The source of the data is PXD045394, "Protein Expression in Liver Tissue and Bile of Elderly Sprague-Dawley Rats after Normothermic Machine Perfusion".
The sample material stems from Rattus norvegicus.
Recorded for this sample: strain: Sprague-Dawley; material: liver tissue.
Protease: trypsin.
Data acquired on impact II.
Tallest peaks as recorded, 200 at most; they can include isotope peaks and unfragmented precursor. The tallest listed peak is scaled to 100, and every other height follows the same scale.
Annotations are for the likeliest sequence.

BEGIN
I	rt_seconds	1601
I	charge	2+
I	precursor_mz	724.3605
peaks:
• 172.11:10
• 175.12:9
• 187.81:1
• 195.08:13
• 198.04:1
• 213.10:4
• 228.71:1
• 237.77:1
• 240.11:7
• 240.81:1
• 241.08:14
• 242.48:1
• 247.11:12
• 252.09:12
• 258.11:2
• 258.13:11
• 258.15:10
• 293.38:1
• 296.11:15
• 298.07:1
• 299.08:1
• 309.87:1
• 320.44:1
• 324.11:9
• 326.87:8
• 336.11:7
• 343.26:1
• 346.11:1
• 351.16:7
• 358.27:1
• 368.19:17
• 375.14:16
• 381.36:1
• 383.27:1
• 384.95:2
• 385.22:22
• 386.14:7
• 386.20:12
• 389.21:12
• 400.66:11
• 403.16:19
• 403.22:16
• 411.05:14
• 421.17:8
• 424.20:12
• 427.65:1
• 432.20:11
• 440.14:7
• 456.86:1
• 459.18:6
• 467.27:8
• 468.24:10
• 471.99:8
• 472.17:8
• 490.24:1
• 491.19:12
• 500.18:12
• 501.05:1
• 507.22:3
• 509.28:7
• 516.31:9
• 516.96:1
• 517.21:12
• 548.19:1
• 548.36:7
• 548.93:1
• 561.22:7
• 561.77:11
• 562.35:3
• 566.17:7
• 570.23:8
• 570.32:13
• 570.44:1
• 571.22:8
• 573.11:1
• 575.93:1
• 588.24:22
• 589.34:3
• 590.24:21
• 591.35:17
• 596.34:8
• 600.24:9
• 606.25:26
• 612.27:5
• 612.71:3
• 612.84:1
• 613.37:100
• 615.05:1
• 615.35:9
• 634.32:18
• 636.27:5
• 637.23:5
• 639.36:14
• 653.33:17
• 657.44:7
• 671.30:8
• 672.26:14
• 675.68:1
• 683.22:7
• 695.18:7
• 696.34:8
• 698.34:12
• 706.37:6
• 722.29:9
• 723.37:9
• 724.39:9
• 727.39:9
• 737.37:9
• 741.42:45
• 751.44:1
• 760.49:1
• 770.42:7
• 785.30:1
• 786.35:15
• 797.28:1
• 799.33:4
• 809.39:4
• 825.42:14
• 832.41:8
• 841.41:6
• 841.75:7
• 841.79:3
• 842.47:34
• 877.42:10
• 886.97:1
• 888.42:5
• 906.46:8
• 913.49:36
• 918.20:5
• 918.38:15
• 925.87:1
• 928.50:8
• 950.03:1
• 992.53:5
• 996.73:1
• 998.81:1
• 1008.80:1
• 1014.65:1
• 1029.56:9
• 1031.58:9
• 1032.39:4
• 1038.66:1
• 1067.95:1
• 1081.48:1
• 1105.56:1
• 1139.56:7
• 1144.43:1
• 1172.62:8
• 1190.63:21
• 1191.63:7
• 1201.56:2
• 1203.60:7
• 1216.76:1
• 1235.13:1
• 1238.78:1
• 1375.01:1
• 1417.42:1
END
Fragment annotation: 241.08 (b2-NH3), 258.11 (b2), 258.15 (y2-NH3), 385.22 (y3-H2O), 386.20 (y3-NH3), 403.16 (b3-H2O), 421.17 (b3), 516.31 (y4), 517.21 (b4-H2O), 588.24 (b5-H2O), 596.34 (y5-NH3), 606.25 (b5), 613.37 (y5), 741.42 (y6), 842.47 (y7), 1172.62 (y10-H2O), 1190.63 (y10), 1191.63 (y10 iso1)
What it could be:
1) EQYNATQPLQQK (99%)
Mods: none | Elemental formula: C62H98N18O22 | Monoisotopic mass: 1446.7103 Da | Error: -2.7 ppm | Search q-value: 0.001 | Order not shown by the fragments: E1-Q2, N4-A5, L9-K12